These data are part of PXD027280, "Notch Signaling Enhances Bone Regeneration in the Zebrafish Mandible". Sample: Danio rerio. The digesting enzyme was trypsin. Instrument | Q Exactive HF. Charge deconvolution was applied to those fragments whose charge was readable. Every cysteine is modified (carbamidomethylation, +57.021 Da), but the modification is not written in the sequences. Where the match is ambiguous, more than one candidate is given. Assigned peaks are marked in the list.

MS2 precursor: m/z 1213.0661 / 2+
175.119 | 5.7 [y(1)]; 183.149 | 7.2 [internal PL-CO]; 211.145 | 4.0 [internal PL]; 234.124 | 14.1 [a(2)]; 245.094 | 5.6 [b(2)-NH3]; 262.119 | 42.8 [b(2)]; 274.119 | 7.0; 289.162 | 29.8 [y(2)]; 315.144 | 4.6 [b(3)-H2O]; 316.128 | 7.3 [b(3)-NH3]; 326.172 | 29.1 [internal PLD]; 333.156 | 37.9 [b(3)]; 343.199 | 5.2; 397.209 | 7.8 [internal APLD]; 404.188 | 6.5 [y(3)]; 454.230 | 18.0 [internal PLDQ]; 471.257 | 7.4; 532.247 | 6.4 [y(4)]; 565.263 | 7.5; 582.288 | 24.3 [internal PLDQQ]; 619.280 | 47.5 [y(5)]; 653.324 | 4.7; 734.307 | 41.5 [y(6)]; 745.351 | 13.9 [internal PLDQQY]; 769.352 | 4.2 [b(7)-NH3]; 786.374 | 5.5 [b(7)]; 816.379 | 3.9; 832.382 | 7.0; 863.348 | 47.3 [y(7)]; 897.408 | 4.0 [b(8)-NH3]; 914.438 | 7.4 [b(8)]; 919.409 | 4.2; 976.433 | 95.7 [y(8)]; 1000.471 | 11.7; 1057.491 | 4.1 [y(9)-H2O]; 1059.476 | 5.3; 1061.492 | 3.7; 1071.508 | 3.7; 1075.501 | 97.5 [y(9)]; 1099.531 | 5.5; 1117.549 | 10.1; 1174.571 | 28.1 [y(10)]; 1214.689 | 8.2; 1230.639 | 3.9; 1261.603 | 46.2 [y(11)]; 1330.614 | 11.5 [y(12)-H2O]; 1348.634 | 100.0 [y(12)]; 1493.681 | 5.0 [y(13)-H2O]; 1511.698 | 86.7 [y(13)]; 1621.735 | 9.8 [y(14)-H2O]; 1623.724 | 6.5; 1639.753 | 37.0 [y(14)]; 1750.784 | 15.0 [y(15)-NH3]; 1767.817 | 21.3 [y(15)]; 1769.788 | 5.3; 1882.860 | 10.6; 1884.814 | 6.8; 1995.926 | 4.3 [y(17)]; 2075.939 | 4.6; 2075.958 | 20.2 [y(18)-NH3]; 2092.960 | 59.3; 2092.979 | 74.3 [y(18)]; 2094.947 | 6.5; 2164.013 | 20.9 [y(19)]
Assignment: NFAPLDQQYSSVVLEDSQDNR
Certainty: confident
Theoretical neutral mass: 2424.1193 Da; Intensity explained: 85%; Bonds covered: 18 of 20; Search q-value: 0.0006; Stretches of unproven order: N1-F2, L5-D6